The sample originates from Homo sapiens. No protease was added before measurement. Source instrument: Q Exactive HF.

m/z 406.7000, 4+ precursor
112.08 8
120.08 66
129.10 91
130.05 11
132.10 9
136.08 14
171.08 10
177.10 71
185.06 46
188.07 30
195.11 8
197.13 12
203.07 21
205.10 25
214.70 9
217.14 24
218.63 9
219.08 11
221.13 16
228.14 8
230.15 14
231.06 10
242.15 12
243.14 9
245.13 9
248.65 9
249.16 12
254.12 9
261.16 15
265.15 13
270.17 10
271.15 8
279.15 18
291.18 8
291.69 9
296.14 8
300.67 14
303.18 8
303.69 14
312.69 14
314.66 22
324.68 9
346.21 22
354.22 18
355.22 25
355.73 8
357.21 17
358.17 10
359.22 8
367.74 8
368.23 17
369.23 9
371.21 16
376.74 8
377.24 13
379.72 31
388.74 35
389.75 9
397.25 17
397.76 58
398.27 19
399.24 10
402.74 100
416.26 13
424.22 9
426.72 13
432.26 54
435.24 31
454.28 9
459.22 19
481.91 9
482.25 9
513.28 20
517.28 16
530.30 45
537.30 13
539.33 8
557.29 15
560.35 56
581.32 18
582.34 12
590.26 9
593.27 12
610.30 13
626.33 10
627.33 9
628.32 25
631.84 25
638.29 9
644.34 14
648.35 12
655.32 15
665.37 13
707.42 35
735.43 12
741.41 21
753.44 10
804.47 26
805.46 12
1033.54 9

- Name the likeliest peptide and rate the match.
  DDMTKNDPFKARVS
Confidence: almost certain, 99%

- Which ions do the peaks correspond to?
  {"imm(F)": 120.08, "a2": 203.07, "b2": 231.06, "y6^2+": 354.22, "internal KND": 358.17, "y7^2+": 402.74, "y4": 432.26, "internal TKND": 459.22, "y9^2+": 517.28, "y5": 560.35, "y10^2+": 581.32, "y11^2+": 631.84, "y6": 707.42, "y7": 804.47, "y9": 1033.54}

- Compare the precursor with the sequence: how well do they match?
  Using the theoretical m/z of 406.7003, one obtains an error of -0.8 ppm.